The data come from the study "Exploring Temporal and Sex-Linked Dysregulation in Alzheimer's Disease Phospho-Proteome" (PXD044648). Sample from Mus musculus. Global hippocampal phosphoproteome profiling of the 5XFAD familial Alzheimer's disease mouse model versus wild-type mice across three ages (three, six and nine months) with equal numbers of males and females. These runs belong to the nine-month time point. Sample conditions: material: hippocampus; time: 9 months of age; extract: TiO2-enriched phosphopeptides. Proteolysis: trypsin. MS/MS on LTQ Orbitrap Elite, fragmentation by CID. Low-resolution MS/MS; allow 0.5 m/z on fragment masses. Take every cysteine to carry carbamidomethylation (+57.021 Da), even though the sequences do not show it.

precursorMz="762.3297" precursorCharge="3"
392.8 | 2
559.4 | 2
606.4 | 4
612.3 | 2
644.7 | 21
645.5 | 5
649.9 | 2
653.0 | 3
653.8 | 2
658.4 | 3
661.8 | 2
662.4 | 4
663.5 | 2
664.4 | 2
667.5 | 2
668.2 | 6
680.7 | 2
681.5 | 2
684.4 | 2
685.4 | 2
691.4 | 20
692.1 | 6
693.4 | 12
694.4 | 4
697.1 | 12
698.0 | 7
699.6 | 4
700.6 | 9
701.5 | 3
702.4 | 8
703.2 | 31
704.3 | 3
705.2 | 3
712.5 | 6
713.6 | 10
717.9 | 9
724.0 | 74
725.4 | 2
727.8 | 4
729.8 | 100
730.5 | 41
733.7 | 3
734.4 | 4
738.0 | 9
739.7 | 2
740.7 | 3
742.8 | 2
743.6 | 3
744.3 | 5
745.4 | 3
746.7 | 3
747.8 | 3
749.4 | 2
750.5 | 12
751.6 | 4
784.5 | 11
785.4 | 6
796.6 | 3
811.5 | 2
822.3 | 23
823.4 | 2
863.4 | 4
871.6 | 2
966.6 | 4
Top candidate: DAS(+79.97)PGRGSHSQSSS(+79.97)PGALTLGR
Conf.: low
Also possible: DAS(+79.97)PGRGSHSQS(+79.97)SSPGALTLGR (very low); DAS(+79.97)PGRGSHSQSS(+79.97)SPGALTLGR (very low); DAS(+79.97)PGRGS(+79.97)HSQSSSPGALTLGR (very low)
Neutral mass: 2283.967 Da
Ions assigned (first sequence): 559.4 = y5, 644.7 = y19^3, 700.6 = y20^3, 702.4 = b14-98^2, 703.2 = b7-18, 724.0 = y21^3, 729.8 = parent-98^3, 730.5 = y14-18^2, 784.5 = y8, 785.4 = y8 isotope, 871.6 = b18-98^2